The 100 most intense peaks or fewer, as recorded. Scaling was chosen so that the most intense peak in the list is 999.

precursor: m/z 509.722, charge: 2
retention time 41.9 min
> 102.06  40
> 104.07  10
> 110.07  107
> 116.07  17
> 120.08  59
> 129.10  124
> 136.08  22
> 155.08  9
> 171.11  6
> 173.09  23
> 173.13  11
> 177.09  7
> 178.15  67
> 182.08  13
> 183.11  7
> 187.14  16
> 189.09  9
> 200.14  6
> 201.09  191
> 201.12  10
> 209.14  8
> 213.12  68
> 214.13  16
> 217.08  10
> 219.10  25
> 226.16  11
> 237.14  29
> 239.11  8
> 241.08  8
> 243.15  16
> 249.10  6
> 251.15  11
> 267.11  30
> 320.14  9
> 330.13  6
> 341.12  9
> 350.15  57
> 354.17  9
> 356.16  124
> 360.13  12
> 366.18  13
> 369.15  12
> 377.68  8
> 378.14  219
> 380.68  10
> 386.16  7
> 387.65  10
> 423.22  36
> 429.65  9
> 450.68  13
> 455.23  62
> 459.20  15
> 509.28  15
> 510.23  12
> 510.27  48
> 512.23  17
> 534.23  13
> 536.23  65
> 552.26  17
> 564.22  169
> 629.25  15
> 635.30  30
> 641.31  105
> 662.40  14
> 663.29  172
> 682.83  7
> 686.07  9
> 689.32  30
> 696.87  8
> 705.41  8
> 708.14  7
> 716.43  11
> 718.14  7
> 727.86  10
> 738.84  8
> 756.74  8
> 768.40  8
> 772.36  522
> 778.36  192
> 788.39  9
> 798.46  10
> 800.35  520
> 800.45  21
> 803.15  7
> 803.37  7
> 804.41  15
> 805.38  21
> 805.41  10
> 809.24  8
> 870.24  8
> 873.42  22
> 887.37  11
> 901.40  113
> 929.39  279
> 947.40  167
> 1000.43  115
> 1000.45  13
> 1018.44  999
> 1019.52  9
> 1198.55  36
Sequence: (-17.03)-QEHWVHEA, probability 0.99
Molecular formula: C46H59N13O14
Explained intensity: 75%
Taxon: Homo sapiens
Precursor neutral mass: 1017.429 Da
Order taken from the database: Q1-E2
Fragment ions:
102.06: imm(E)
110.07: imm(H)
201.09: y2-H2O+
209.14: internal-VH-CO
219.10: y2+
237.14: internal-VH
239.11: internal-EH-CO
241.08: b2+
249.10: internal-EH-H2O
267.11: internal-EH
350.15: a3+
356.16: y3+
360.13: b3-H2O+
366.18: internal-VHE
378.14: b3+
380.68: y6-H2O++
423.22: internal-HWV
455.23: y4+
536.23: a4+
552.26: internal-EHWV
564.22: b4+
635.30: a5+
641.31: y5+
663.29: b5+
772.36: a6+
778.36: y6+
800.35: b6+
901.40: a7+
929.39: b7+
1018.44: precursor+

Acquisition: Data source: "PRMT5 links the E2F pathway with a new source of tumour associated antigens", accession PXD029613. Species of origin: Homo sapiens. Experimental condition: strain: HCT116; material: colon cancer cells. Was there a digestion step? No, the peptides were measured without protease treatment. Instrument: Orbitrap Fusion Lumos.